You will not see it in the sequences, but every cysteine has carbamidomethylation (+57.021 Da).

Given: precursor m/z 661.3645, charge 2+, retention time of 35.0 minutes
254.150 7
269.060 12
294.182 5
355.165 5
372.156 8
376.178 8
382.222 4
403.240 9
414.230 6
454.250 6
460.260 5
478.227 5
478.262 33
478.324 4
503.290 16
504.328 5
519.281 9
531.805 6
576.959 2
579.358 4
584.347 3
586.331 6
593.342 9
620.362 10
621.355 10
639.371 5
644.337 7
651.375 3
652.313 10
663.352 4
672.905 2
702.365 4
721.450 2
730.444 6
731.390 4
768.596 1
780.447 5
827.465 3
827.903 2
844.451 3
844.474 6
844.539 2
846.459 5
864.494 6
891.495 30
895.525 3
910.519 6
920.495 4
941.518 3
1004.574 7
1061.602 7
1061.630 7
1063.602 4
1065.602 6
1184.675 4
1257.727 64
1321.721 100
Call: M(ox)LGIGDKLPSFK
Assignment confidence: 99%
Runners-up: none in contention
Molecular formula: C60H100N14O17S | Mass error: +2.5 ppm | Explained intensity: 39% | Bonds covered: 7 of 11 | Organism: Brucella abortus | Residues the ladder does not order: M1-L2, G5-K7, F11-K12
Labelled peaks: 294.18 = y2, 478.26 = y4, 891.50 = y8, 1004.57 = y9, 1061.60 = y10, 731.39 = b7, 844.45 = b8, 941.52 = b9, 460.26 = y4-18, 254.15 = b3-64, 1321.72 = precursor

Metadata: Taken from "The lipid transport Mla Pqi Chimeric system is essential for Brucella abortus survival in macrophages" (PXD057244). Sampled organism(s): Brucella abortus. Experimental condition: material: cell lysate; extract: Strep-tag affinity pull-down of MpcA (MagStrep XT beads). Enzyme used for proteolysis: trypsin. Data acquired on timsTOF Pro.